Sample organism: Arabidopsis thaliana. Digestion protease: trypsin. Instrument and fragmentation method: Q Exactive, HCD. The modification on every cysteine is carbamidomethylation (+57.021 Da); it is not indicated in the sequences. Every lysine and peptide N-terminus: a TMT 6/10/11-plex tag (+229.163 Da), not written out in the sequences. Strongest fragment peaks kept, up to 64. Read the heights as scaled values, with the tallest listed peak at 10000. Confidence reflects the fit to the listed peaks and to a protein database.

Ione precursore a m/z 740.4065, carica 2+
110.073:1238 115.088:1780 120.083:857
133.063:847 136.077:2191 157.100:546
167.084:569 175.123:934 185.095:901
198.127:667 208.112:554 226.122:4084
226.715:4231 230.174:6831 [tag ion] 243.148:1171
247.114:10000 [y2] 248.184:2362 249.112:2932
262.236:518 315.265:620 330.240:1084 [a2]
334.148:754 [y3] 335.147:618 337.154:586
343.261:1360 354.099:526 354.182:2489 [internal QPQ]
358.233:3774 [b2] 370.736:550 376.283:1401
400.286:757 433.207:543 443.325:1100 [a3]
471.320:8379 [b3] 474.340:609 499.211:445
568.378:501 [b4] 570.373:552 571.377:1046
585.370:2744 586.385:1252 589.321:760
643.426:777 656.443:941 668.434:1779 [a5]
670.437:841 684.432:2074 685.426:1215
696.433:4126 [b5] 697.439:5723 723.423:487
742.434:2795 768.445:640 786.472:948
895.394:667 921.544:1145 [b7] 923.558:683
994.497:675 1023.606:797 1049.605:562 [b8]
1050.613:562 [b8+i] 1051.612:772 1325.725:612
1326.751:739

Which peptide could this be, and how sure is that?
GALPQPQQPSPM, probability 0.99